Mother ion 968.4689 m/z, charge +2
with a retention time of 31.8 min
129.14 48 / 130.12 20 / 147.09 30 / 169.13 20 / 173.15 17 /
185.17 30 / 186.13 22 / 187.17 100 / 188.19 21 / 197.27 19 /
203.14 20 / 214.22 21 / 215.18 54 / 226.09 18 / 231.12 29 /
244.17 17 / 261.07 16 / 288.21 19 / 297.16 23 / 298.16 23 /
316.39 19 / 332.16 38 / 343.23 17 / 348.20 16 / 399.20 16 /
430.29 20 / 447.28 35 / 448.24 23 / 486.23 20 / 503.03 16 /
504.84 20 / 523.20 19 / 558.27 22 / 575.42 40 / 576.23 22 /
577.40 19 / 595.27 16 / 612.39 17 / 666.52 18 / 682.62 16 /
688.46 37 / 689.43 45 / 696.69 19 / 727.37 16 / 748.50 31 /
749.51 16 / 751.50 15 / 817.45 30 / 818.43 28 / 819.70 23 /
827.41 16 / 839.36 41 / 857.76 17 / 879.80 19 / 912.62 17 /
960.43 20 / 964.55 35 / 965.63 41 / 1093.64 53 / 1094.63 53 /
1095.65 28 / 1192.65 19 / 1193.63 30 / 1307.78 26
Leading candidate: TLTEGQNVEFEIQDGQK - 99%
Calculated monoisotopic mass: 1934.9222 Da
Precursor mass error: +0.6 ppm
Explained intensity: 39%
Backbone bonds with an ion: 11 of 16
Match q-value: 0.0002
From protein: Cold shock-like protein CspC (cspC, P57407)
Precursor neutral mass: 1934.923 Da
Assigned peaks: 187.17 is a2 | 215.18 is b2 | 1093.64 is y9 | 129.14 is y1-H2O | 575.42 is y5 | 332.16 is y3 | 688.46 is y6 | 447.28 is y4 | 964.55 is y8 | 147.09 is y1 | 817.45 is y7 | 558.27 is y5-NH3 | 430.29 is y4-NH3 | 1192.65 is y10 | 288.21 is a3 | 197.27 is b2-H2O | 316.39 is b3 | 612.39 is b6-H2O | 727.37 is b7-NH3

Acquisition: Source organism: Buchnera aphidicola str. APS (Acyrthosiphon pisum). Sample conditions: strain: APS (symbiont of Acyrthosiphon pisum); material: Buchnera cells isolated from pea aphids; host: Acyrthosiphon pisum line LSR1, 4th instar. The proteins were cleaved with trypsin. Run on Orbitrap Fusion. Expect fragment mass errors of up to 0.5 m/z.